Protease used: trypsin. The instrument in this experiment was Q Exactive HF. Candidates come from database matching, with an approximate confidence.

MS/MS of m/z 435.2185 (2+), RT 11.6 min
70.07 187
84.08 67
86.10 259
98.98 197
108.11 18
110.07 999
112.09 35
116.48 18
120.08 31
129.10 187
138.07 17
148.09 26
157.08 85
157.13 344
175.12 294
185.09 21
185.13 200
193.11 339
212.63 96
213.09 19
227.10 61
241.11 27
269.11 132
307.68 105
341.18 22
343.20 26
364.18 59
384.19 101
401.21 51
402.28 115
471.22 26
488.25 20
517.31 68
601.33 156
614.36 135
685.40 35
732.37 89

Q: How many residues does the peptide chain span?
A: 7 amino acid residues.

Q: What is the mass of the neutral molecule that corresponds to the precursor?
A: With 1.00728 as the proton mass, (m/z − 1.00728) × 2 = 868.422 Da.

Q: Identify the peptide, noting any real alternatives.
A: HMLSPER
Conf.: 0.99

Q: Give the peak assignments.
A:
| m/z | ion |
|---|---|
| 70.07 | imm(P) |
| 86.10 | imm(L/I) |
| 110.07 | imm(H) |
| 112.09 | imm(R-NH3) |
| 175.12 | y1 |
| 185.09 | int. SP |
| 227.10 | int. PE |
| 241.11 | a2 |
| 269.11 | b2 |
| 364.18 | b3-H2O |
| 384.19 | y3-NH3 |
| 401.21 | y3 |
| 471.22 | y4-NH3 |
| 488.25 | y4 |
| 601.33 | y5 |
| 732.37 | y6 |